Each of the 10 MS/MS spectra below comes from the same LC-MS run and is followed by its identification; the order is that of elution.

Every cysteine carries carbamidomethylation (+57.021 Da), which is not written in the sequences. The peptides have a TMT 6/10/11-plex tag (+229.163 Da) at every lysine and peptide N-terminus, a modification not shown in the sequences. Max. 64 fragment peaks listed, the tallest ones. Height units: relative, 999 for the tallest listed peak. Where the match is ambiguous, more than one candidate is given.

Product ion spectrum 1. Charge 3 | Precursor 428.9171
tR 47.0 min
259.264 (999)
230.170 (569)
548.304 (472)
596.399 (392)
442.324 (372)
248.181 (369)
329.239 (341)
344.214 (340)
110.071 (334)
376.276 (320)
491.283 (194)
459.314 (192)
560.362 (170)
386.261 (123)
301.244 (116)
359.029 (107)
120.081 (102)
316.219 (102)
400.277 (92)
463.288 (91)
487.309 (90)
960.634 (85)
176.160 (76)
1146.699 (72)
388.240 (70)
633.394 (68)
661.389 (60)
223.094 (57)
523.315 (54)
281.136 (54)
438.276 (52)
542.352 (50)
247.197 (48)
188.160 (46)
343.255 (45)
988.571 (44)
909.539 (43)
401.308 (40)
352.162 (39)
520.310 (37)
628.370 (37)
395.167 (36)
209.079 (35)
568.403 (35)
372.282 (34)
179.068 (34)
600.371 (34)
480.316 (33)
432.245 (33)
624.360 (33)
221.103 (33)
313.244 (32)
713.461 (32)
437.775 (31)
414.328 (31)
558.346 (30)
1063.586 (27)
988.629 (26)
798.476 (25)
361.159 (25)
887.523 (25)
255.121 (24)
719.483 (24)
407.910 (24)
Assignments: y1 +K at 376.276, y2 +M[Oxidation] at 523.315, y3 +T at 624.360, b1 +N at 344.214, b2 +F at 491.283, b3 +G at 548.304, b4 +I at 661.389, y2-CH4SO at 459.314, y3-CH4SO at 560.362, a1 at 316.219, a2 at 463.288, a3 at 520.310, a4 at 633.394, imm F at 120.081, whole tag at 230.170
Putative peptide: NFGITM[Oxidation]K (99%)
Error: -1.5 ppm

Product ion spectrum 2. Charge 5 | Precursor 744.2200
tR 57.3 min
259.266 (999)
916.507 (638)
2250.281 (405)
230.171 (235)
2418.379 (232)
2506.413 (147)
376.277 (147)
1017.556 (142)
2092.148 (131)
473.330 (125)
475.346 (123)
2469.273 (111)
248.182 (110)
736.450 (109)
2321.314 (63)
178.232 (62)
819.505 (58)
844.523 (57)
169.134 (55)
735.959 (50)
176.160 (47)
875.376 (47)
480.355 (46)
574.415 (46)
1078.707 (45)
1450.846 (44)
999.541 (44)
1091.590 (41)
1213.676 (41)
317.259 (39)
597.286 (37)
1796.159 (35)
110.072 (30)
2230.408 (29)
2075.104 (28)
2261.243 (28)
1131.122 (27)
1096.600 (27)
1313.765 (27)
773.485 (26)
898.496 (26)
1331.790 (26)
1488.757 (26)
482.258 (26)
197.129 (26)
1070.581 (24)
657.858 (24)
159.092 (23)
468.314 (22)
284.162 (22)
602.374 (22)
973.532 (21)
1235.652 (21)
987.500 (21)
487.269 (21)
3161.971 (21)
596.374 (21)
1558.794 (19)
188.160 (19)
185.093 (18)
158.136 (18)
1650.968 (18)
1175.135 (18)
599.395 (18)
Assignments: y1 +K at 376.277, y2 +P at 473.330, y5 +FTK at 1078.707, y8 +GEW at 1450.846, y13 at 2250.281, y14 +A at 2321.314, y15 +P at 2418.379, b2-NH3 at 468.314, b3-NH3 at 596.374, b6-NH3 at 898.496, b7-NH3 at 999.541, b8-NH3 at 1096.600, internal PVS at 284.162, imm W at 159.092, whole tag at 230.171
Putative peptide: RVQSTNTPVSPAPSEEKGEWFTKPK (90%)
Error: -2.0 ppm

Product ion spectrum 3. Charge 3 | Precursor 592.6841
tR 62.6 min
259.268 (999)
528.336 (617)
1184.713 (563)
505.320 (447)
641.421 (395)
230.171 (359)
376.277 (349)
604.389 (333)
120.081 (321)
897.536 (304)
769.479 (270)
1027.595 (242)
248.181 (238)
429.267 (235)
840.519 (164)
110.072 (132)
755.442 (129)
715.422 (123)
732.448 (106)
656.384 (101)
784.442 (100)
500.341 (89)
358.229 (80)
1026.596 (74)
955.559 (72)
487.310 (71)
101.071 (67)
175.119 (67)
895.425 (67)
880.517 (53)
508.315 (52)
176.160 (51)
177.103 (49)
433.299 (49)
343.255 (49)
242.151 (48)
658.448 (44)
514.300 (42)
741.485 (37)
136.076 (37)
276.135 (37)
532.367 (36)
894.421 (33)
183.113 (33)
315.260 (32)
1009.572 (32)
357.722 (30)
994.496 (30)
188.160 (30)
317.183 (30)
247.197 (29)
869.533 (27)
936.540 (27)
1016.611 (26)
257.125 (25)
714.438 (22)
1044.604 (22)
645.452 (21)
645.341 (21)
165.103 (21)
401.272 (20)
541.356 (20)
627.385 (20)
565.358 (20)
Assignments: y1 +K at 376.277, y2 +E at 505.320, y3 +V at 604.389, y4 +Q at 732.448, y6 +GF at 936.540, b1 +Q at 358.229, b2 +A at 429.267, b3 +V at 528.336, b4 +L at 641.421, b5 +Q at 769.479, b6 +A at 840.519, b7 +G at 897.536, b8 +F at 1044.604, y2-H2O at 487.310, y4-H2O at 714.438, y4-NH3 at 715.422, y4-H2O 2+ at 357.722, b7-NH3 at 880.517, b8-H2O at 1026.596, a2 at 401.272, a3 at 500.341, a5 at 741.485, a8 at 1016.611, internal LQ at 242.151, internal QAG at 257.125, internal FQ at 276.135, imm Q at 101.071, imm F at 120.081, whole tag at 230.171
Putative peptide: QAVLQAGFQVEK (99%)
Error: -2.4 ppm

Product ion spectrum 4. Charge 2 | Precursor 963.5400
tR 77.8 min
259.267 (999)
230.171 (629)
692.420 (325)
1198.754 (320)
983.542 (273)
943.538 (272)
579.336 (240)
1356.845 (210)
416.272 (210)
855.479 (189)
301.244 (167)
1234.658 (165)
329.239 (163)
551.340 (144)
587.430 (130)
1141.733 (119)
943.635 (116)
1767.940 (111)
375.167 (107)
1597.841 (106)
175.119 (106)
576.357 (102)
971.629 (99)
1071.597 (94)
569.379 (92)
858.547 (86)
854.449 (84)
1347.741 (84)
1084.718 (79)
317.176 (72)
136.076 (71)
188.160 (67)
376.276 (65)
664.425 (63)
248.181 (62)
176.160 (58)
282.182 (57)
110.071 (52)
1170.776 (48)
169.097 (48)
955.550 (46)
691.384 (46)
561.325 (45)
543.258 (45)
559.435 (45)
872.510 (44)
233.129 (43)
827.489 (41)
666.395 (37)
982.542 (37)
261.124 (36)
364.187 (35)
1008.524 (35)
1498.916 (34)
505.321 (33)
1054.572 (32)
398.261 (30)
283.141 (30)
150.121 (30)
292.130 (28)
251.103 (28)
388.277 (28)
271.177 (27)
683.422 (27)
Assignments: y1 +R at 175.119, y5 at 569.379, y6 +N at 683.422, y8 +PY at 943.538, y9 +Q at 1071.597, y10 +Y at 1234.658, y11 +L at 1347.741, y13 +SY at 1597.841, b1 +V at 329.239, b2 +S at 416.272, b3 +Y at 579.336, b4 +L at 692.420, b5 +Y at 855.479, b6 +Q at 983.542, y2-NH3 at 271.177, y6-NH3 at 666.395, y9-NH3 at 1054.572, b2-H2O at 398.261, b3-H2O at 561.325, a1 at 301.244, a2 at 388.277, a3 at 551.340, a4 at 664.425, a5 at 827.489, a6 at 955.550, internal PAI at 282.182, internal NPA at 283.141, internal SYL at 364.187, internal PYN at 375.167, internal PYNPA at 543.258, imm Y at 136.076, whole tag at 230.171
Putative peptide: VSYLYQPYNPAILR (99%)
Error: +2.1 ppm

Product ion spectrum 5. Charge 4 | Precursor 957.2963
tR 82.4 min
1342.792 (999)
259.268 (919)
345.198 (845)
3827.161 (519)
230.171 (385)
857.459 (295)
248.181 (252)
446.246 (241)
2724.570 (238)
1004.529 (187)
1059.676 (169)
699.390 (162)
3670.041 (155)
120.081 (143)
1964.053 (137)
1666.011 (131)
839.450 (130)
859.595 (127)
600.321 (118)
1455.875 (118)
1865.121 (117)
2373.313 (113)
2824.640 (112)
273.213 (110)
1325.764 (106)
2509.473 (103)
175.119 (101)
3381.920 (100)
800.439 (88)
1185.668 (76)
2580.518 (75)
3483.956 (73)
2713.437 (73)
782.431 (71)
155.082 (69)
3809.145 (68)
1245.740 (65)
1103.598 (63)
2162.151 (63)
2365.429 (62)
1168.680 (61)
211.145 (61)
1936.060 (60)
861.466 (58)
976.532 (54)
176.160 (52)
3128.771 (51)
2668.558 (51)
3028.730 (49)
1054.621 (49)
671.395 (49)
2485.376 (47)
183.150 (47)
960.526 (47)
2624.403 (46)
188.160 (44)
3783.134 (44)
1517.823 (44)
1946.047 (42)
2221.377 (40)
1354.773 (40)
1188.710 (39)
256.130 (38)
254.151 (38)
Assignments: y1 +R at 175.119, y5 at 859.595, y7 +AE at 1059.676, y8 +E at 1188.710, y9 +G at 1245.740, y10 +P at 1342.792, y11 +L at 1455.875, y13 +PL at 1666.011, y16 +KPT at 2221.377, y18 +GS at 2365.429, y20 +GS at 2509.473, y21 +A at 2580.518, y23 +GS at 2724.570, y27 at 3128.771, y30 +PGV at 3381.920, y10-NH3 at 1325.764, b6-NH3 at 782.431, b7-NH3 at 839.450, b17-NH3 at 1946.047, internal PGV at 254.151, internal TPG at 256.130, imm F at 120.081, whole tag at 230.171
Putative peptide: NTPGVTGFVGSAGSGSKPTPLLPGEAETILKR (90%)
Error: -1.2 ppm

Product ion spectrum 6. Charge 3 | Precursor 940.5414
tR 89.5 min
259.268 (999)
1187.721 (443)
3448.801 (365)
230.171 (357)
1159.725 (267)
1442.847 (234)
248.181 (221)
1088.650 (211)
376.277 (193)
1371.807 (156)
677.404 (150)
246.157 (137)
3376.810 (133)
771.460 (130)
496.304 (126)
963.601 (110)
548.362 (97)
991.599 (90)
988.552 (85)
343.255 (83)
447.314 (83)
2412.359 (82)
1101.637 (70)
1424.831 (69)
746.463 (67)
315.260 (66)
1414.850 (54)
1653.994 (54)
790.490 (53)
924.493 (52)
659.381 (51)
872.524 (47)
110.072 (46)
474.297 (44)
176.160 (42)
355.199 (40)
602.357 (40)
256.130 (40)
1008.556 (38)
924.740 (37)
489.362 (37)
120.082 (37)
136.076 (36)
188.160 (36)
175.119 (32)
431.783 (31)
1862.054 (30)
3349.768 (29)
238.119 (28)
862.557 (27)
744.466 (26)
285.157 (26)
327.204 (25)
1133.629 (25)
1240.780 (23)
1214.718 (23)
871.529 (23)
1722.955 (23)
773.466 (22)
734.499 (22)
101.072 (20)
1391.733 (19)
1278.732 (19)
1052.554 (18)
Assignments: y1 +K at 376.277, y2 +A at 447.314, y3 +T at 548.362, y4 +E at 677.404, y5 +L at 790.490, y7 +DM[Oxidation] at 1052.554, y9 +IL at 1278.732, b2 +FK at 734.499, b3 +Q at 862.557, b3 2+ at 431.783, b4 +E at 991.599, b4 2+ at 496.304, b5 +P at 1088.650, b6 +V at 1187.721, b8 +PS at 1371.807, b9 +A at 1442.847, b10 2+ +V at 771.460, y5-NH3 at 773.466, y7-CH4SO at 988.552, y8-CH4SO at 1101.637, y9-CH4SO at 1214.718, b9-H2O at 1424.831, a4 at 963.601, a6 at 1159.725, a9 at 1414.850, internal PSA-H2O at 238.119, internal PSA at 256.130, internal VPSA at 355.199, imm Q at 101.072, imm F at 120.082, whole tag at 230.171
Putative peptide: FKQEPVPSAVILDM[Oxidation]LETAK (99%)
Error: -3.5 ppm
Looks chimeric with: LMQGLVFDQELK [z=2] - b2 at 474.297, y2 at 489.362, b3 at 602.357, b4 at 659.381, y4 at 746.463, b6 at 871.529, y6 at 1008.556, b8 at 1133.629

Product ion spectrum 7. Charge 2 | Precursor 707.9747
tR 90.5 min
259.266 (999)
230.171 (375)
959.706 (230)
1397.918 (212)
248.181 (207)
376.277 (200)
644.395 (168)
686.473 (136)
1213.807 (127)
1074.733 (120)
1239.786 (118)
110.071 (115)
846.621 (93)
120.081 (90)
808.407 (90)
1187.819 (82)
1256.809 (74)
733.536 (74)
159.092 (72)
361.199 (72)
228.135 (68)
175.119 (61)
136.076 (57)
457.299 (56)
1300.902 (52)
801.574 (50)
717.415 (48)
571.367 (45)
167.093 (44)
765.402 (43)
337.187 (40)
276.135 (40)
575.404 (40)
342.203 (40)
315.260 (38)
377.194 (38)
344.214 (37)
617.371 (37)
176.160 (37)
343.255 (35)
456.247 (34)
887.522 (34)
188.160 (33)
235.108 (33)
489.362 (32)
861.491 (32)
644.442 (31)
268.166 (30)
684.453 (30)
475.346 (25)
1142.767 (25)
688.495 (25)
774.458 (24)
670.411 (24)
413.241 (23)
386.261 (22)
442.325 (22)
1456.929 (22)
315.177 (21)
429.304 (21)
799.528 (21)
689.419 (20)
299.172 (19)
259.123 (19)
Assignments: y1 +K at 376.277, y2 +L at 489.362, b1 +L at 343.255, b2 +V at 442.325, b3 +E at 571.367, b4 +I at 684.453, a1 at 315.260, whole tag at 230.171
Putative peptide: LVEIIELK (90%)
Error: +9.6 ppm

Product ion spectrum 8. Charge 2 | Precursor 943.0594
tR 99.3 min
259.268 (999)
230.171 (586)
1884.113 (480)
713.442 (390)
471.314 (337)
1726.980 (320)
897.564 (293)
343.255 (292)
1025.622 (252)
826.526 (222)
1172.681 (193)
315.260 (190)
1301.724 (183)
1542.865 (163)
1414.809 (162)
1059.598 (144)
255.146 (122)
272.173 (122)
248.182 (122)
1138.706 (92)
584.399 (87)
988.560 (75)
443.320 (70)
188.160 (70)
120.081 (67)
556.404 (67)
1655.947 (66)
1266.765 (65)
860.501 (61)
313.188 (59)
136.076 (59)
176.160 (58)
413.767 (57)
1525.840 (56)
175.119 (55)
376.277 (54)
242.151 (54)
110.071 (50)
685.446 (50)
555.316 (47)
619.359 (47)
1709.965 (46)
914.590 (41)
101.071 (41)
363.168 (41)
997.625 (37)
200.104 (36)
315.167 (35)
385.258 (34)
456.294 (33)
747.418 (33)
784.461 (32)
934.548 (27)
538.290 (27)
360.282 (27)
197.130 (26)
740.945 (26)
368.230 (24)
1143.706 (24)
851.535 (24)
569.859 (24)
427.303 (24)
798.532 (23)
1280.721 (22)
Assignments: y1 +R at 175.119, y2 +P at 272.173, y3 +L at 385.258, y4 +A at 456.294, y5 +Y at 619.359, y6 +Q at 747.418, y7 +L at 860.501, y8 +Q at 988.560, y9 +A at 1059.598, y10 +L at 1172.681, y11 +E at 1301.724, y12 +I at 1414.809, y13 +Q at 1542.865, b1 +L at 343.255, b2 +Q at 471.314, b3 +I at 584.399, b4 +E at 713.442, b5 +L at 826.526, b6 +A at 897.564, b7 +Q at 1025.622, b8 +L at 1138.706, b9 +Q at 1266.765, y2-NH3 at 255.146, y3-NH3 at 368.230, y13-NH3 at 1525.840, a1 at 315.260, a2 at 443.320, a3 at 556.404, a4 at 685.446, a5 at 798.532, a7 at 997.625, parent-NH3 2+ at 934.548, internal AQ at 200.104, internal QI at 242.151, internal LAQ at 313.188, internal QYA at 363.168, imm Q at 101.071, imm Y at 136.076, whole tag at 230.171
Putative peptide: LQIELAQLQYALPR (99%)
Error: +0.4 ppm

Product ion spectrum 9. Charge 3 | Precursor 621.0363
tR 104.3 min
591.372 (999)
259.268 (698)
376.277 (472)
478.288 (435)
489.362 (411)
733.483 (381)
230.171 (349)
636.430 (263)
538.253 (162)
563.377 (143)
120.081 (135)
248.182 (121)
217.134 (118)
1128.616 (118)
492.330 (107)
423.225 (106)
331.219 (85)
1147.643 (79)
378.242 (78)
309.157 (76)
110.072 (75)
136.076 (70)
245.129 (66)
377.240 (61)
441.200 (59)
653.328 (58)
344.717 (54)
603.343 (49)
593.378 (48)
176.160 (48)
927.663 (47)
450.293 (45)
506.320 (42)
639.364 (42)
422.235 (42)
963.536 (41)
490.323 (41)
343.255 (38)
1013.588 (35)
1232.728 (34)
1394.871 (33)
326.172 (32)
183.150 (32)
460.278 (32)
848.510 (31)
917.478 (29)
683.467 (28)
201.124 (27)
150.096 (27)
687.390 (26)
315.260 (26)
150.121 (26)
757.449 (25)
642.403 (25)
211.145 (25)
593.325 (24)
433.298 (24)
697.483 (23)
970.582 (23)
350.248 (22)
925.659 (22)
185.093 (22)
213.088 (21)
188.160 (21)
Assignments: y1 +K at 376.277, y2 +L at 489.362, y3 +F at 636.430, y4 +P at 733.483, y5 +D at 848.510, y6 +D at 963.536, b1 +T at 331.219, b2 +F at 478.288, b3 +L at 591.372, b7 at 1013.588, b8 +D at 1128.616, b2-H2O at 460.278, a2 at 450.293, a3 at 563.377, internal LP-CO at 183.150, internal DP-CO at 185.093, internal LP at 211.145, internal DP at 213.088, internal PF-CO at 217.134, internal PF at 245.129, internal PLD at 326.172, internal PPLD at 423.225, internal PLDD at 441.200, internal PPLDD at 538.253, imm F at 120.081, whole tag at 230.171
Putative peptide: TFLPPLDDPFLK (99%)
Error: +3.7 ppm

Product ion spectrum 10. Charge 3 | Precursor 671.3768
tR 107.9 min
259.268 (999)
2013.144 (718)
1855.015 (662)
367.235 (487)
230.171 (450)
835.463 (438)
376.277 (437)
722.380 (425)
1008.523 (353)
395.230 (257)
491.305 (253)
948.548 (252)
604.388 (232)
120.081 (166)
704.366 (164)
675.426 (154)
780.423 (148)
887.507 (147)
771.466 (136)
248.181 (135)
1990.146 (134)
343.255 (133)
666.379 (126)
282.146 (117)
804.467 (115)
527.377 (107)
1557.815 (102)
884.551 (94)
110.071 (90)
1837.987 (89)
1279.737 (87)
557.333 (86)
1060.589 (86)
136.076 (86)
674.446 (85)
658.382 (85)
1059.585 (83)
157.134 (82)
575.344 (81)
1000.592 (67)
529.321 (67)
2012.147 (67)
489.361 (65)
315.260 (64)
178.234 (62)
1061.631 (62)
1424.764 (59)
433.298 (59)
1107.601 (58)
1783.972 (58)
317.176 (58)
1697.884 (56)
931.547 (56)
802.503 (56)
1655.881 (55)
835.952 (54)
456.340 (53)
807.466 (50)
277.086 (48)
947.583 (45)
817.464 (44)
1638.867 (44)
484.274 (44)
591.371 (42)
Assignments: y1 +K at 376.277, y2 +D at 491.305, y3 +L at 604.388, y4 +A at 675.426, y5 +E at 804.467, b1 +I at 343.255, b3 +MT at 575.344, b4 +M[Oxidation] at 722.380, b5 +L at 835.463, b6 +L at 948.548, b7 +I at 1061.631, y6-CH4SO at 887.507, y7-CH4SO at 1000.592, b3-H2O at 557.333, b4-CH4SO at 658.382, b4-H2O at 704.366, b5-CH4SO at 771.466, b6-CH4SO at 884.551, a1 at 315.260, a5 at 807.466, whole tag at 230.171
Putative peptide: IMTM[Oxidation]LLIM[Oxidation]EALDK (98%)
Error: -4.3 ppm

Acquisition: Sample from Bacillus subtilis PY79. The sample: strain: PY79; material: mature spores; extract: high pH reversed-phase peptide fraction; fraction: 6. The protease used was trypsin. Data acquired on Orbitrap Fusion.